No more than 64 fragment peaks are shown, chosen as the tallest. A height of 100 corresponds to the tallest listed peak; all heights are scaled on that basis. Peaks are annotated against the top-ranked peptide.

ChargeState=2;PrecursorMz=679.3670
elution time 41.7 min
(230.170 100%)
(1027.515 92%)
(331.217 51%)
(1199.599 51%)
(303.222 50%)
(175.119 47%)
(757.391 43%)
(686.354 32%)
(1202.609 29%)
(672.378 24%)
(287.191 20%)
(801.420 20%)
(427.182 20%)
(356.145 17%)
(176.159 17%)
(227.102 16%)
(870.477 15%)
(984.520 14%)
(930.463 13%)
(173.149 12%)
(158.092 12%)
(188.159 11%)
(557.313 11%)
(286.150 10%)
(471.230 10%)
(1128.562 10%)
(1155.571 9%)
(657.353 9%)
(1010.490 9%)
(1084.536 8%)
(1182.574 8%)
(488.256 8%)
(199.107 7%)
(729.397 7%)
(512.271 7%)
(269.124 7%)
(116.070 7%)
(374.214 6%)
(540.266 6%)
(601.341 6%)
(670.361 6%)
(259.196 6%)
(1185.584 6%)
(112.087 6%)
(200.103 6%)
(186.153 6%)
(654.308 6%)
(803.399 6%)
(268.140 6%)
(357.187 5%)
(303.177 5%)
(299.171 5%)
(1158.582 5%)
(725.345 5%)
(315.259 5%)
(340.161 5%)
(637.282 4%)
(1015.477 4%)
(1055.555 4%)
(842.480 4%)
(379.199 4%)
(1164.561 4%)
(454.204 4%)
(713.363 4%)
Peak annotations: 112.09 [immonium R-17]; 158.09 [y1-17]; 175.12 [y1]; 199.11 [internal PE-28]; 200.10 [internal AQ]; 227.10 [internal PE]; 230.17 [intact tag]; 286.15 [y2-17]; 299.17 [internal ALN]; 303.18 [y2]; 303.22 [a1]; 331.22 [b1]; 356.15 [internal PEE]; 357.19 [y3-17]; 374.21 [y3]; 427.18 [internal PEEA]; 471.23 [y4-17]; 488.26 [y4]; 540.27 [internal PEEAL]; 557.31 [b3]; 601.34 [y5]; 654.31 [internal PEEALN]; 670.36 [parent-18^2+]; 672.38 [y6]; 686.35 [b4]; 729.40 [a5]; 757.39 [b5]; 801.42 [y7]; 842.48 [a6]; 870.48 [b6]; 930.46 [y8]; 984.52 [b7]; 1010.49 [y9-17]; 1027.52 [y9]; 1055.56 [b8]
Top hit: (tmt)-TPEEALNAQR
Probability correct: 0.99
Other possibilities: none
PTMs: a TMT 6/10/11-plex tag on the N-terminus
Backbone bonds with an ion: 9 of 9
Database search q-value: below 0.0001
Order taken from the database: none

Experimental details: The sample comes from Drosophila melanogaster. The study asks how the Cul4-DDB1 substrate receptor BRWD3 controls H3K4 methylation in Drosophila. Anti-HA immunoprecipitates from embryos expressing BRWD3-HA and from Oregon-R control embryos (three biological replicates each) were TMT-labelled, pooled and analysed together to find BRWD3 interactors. The sample: material: embryos; time: 18-24 h after egg laying; extract: anti-HA immunoprecipitation; mixed conditions: BRWD3-HA IP and Oregon-R control IP, 3 replicates each. Digested with trypsin. Setup: Orbitrap Fusion, HCD.